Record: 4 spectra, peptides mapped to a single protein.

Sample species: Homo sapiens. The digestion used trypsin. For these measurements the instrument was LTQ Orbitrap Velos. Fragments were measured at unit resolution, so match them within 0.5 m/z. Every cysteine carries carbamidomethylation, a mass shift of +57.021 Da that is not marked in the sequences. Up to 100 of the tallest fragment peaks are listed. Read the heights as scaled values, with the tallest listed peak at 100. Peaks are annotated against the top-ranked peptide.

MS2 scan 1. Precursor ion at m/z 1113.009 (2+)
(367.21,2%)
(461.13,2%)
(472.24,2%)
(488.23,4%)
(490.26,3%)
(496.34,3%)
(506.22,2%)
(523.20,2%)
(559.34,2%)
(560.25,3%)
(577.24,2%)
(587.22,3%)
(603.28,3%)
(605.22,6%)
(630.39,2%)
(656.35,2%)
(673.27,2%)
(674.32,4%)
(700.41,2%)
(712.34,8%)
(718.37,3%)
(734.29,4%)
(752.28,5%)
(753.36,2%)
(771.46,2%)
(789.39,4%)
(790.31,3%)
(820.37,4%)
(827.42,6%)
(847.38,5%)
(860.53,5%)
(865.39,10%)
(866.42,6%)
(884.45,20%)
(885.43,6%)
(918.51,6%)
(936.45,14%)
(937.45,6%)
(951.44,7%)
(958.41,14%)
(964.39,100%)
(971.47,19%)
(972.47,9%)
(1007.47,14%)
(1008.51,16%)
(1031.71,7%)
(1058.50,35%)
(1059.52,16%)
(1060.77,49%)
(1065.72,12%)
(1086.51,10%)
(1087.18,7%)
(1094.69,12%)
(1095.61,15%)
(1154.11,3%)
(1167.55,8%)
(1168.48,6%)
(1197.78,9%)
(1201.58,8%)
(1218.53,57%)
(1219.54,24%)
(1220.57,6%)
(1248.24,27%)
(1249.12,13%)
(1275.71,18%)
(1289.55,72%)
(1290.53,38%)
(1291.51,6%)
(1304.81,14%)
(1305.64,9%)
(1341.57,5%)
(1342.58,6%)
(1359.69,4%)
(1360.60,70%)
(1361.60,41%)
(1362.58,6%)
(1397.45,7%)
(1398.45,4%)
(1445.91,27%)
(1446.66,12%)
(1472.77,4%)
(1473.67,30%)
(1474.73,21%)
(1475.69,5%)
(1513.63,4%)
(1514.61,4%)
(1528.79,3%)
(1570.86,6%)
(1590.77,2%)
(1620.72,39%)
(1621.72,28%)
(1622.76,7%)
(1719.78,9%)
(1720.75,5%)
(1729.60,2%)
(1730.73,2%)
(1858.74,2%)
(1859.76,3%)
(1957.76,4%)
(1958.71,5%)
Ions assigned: 367.21 (y3) | 488.23 (b5-H2O) | 496.34 (y4) | 506.22 (b5) | 577.24 (a6) | 587.22 (b6-H2O) | 605.22 (b6) | 712.34 (y6) | 734.29 (b7-H2O) | 752.28 (b7) | 753.36 (b7 13C) | 827.42 (y7) | 847.38 (b8-H2O) | 860.53 (y16 2+) | 865.39 (b8) | 884.45 (y8) | 885.43 (y8 13C) | 918.51 (b9-H2O) | 936.45 (b9) | 937.45 (b9 13C) | 971.47 (y9) | 972.47 (y9 13C) | 1007.47 (b10) | 1058.50 (y10) | 1059.52 (y10 13C) | 1167.55 (b11) | 1168.48 (b11 13C) | 1201.58 (y11-NH3) | 1218.53 (y11) | 1219.54 (y11 13C) | 1289.55 (y12) | 1290.53 (y12 13C) | 1341.57 (b13) | 1342.58 (y13-H2O) | 1360.60 (y13) | 1361.60 (y13 13C) | 1473.67 (y14) | 1474.73 (y14 13C) | 1513.63 (b15) | 1514.61 (b15 13C) | 1620.72 (y15) | 1621.72 (y15 13C) | 1719.78 (y16) | 1720.75 (y16 13C) | 1729.60 (b17) | 1730.73 (b17 13C) | 1858.74 (b18) | 1859.76 (b18 13C) | 1957.76 (b19) | 1958.71 (b19 13C)
First choice: FDDGAVFLAACSSGDTDEVLK(+8)
P(correct): 99%
Not ruled out: none

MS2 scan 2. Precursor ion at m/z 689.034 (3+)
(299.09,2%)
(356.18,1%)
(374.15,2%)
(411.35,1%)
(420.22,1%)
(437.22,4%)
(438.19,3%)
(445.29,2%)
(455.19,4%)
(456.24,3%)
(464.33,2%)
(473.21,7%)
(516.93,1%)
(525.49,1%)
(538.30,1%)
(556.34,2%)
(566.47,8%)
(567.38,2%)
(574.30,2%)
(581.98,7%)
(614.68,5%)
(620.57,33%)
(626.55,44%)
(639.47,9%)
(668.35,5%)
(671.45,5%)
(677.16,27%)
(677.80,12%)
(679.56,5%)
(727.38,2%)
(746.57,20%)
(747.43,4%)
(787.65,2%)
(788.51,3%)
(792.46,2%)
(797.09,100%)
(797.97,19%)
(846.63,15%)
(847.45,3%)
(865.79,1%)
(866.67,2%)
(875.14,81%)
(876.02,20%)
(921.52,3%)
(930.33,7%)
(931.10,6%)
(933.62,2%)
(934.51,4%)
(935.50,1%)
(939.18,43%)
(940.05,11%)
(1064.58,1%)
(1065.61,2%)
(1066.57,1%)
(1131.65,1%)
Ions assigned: 299.09 (b3-H2O) | 374.15 (b4) | 445.29 (a5) | 455.19 (b5-H2O) | 473.21 (b5) | 574.30 (b6) | 581.98 (y10 2+) | 620.57 (y17-H2O 3+) | 626.55 (y17 3+) | 639.47 (y11 2+) | 746.57 (y13 2+) | 788.51 (b8) | 797.09 (y14 2+) | 846.63 (y15 2+) | 875.14 (y16 2+) | 921.52 (y8) | 939.18 (y17 2+)
First choice: STQGVTLTDLQEAEK(+8)TIGR(+10)
P(correct): 99%
Not ruled out: none

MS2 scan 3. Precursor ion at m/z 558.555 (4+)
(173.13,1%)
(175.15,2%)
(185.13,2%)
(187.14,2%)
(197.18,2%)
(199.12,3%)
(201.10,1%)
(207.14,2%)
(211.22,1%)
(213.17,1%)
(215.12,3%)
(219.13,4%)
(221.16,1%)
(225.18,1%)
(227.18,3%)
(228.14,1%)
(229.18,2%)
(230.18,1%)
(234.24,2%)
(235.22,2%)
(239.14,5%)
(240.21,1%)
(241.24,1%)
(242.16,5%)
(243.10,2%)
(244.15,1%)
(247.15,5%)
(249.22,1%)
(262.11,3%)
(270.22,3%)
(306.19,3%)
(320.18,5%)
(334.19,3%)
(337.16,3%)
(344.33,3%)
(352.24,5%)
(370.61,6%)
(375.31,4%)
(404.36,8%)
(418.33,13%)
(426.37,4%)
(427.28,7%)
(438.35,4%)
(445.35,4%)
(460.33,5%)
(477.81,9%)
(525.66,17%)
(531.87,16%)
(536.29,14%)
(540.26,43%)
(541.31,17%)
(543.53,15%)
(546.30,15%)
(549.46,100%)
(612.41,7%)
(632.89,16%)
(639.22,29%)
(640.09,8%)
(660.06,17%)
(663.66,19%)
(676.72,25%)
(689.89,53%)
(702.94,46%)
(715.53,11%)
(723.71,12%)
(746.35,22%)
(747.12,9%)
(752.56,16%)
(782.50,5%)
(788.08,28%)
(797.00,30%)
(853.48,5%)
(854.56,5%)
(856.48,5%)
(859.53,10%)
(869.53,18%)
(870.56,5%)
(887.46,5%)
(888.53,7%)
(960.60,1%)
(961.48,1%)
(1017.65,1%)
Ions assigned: 185.13 (y1) | 320.18 (b6 2+) | 438.35 (y4-H2O) | 477.81 (b9 2+) | 531.87 (y14 3+) | 540.26 (b5) | 541.31 (b5 13C) | 639.22 (b6 or y11 2+) | 660.06 (y18 3+) | 689.89 (y12 2+) | 746.35 (y13 2+) | 788.08 (y14-H2O 2+) | 797.00 (y14 2+) | 853.48 (b8) | 888.53 (b16 2+)
First choice: R(+10)STQGVTLTDLQEAEK(+8)TIGR(+10)
P(correct): 99%
Not ruled out: none

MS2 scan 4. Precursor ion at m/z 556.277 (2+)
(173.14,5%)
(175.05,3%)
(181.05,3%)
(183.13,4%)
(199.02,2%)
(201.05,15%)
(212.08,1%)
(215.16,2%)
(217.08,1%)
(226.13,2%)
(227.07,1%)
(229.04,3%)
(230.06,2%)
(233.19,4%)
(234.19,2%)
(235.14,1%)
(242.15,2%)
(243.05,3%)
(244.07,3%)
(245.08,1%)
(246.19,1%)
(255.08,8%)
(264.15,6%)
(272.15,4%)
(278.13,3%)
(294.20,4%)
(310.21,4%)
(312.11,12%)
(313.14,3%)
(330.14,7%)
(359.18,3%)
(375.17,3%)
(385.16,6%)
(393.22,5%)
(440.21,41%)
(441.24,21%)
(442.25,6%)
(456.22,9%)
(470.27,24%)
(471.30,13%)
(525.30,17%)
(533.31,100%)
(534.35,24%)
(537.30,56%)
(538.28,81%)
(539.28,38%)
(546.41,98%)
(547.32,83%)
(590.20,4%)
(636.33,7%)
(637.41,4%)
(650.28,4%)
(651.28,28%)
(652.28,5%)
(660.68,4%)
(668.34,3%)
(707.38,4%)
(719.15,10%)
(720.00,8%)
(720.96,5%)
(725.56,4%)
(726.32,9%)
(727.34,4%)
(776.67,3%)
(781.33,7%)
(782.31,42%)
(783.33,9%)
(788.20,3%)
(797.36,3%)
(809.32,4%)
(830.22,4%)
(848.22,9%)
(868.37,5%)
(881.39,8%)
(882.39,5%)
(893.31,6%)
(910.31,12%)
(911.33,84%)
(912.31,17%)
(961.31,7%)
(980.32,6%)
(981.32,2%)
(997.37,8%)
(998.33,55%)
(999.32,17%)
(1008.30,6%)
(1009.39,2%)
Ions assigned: 173.14 (a2) | 201.05 (b2) | 264.15 (y2) | 312.11 (b3-H2O) | 330.14 (b3) | 375.17 (y3-H2O) | 393.22 (y3) | 456.22 (y7 2+) | 590.20 (b5) | 651.28 (y5) | 652.28 (y5 13C) | 719.15 (b6) | 782.31 (y6) | 783.33 (y6 13C) | 830.22 (b7-H2O) | 848.22 (b7) | 893.31 (y7-H2O) | 911.33 (y7) | 912.31 (y7 13C) | 961.31 (b8) | 980.32 (y8-H2O) | 998.33 (y8) | 999.32 (y8 13C)
First choice: ISEMEEELK(+4)
P(correct): 99%
Not ruled out: none

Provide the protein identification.
Protein phosphatase 1 regulatory subunit 12A (PPP1R12A, O14974).

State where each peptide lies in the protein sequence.
FDDGAVFLAACSSGDTDEVLK (38-58), RSTQGVTLTDLQEAEKTIGR (694-713), STQGVTLTDLQEAEKTIGR (695-713), ISEMEEELK (994-1002).

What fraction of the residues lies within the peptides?
They cover 5% of the protein, 50 of its 1030 residues.